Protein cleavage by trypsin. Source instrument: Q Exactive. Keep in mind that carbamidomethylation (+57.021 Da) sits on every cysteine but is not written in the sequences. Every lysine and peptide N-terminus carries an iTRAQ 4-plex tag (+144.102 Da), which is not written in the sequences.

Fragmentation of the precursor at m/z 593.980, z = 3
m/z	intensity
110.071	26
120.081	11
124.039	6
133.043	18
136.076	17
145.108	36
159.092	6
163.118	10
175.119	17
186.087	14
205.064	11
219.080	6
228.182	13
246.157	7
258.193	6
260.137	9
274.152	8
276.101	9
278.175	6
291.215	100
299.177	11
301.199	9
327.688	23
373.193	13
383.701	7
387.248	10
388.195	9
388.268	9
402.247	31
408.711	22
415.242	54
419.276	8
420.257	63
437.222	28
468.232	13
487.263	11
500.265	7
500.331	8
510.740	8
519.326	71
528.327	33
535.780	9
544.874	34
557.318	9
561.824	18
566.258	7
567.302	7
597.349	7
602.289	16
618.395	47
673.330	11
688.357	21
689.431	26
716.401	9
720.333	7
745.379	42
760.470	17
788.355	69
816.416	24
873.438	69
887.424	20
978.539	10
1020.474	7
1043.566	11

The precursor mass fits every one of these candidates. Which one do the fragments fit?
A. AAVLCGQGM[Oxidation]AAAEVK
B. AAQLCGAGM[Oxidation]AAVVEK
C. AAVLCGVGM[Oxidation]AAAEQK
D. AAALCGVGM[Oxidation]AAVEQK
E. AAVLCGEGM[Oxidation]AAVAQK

Answer: B
How many b and y ions does each candidate match? 3 for A, 13 for B, 3 for C, 3 for D and 3 for E.

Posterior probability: 99%
Ion assignments: [(291.215, "y1"), (519.326, "y3"), (873.438, "b8"), (420.257, "y2"), (415.242, "b3"), (618.395, "y4"), (745.379, "b6"), (145.108, "tag ion"), (528.327, "b4"), (402.247, "y2-H2O"), (689.431, "y5"), (816.416, "b7"), (688.357, "b5"), (133.043, "Imm-C(cam)"), (760.470, "y6"), (186.087, "internal GAG"), (205.064, "internal GM[Oxidation]"), (387.248, "a3"), (276.101, "internal AGM[Oxidation]"), (500.331, "a4"), (1020.474, "b9"), (219.080, "internal M[Oxidation]A")]